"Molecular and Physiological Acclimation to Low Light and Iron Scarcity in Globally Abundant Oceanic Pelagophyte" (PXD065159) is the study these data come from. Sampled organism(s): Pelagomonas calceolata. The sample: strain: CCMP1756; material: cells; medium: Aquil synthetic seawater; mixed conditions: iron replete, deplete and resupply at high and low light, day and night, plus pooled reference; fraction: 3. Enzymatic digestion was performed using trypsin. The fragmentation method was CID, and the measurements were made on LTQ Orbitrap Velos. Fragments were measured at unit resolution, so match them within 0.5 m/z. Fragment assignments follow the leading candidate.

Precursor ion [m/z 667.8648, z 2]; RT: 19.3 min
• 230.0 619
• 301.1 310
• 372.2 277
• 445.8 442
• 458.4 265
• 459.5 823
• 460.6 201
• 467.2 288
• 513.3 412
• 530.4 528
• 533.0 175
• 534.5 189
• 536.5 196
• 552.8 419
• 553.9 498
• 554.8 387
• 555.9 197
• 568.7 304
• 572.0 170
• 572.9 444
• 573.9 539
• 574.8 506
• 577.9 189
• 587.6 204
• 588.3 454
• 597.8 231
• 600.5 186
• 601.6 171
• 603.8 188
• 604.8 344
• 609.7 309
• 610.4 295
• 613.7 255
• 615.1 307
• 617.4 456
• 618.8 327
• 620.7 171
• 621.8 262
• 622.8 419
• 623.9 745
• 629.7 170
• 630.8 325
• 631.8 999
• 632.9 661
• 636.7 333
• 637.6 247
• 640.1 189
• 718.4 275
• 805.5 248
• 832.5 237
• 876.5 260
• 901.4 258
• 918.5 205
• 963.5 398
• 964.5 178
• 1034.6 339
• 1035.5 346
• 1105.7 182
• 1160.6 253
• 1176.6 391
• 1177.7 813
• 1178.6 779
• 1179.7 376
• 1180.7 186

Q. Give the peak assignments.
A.
y5: 617.4
y7 +ST: 805.5
y8 +A: 876.5
y9 +S: 963.5
y10 +A: 1034.6
b1 +[TMT6plex]-A: 301.1
b2 +A: 372.2
b4 +SA: 530.4
b7 +STN: 832.5
b10 +TQV: 1160.6
y6 or b6: 718.4
y9 M+1: 964.5

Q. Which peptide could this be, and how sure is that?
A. [TMT6plex]-AASASTNTQVR
ID confidence: 0.99

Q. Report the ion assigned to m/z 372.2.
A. Peak at m/z 372.2, assigned b2: the first 2 residues (AA), charge 1+.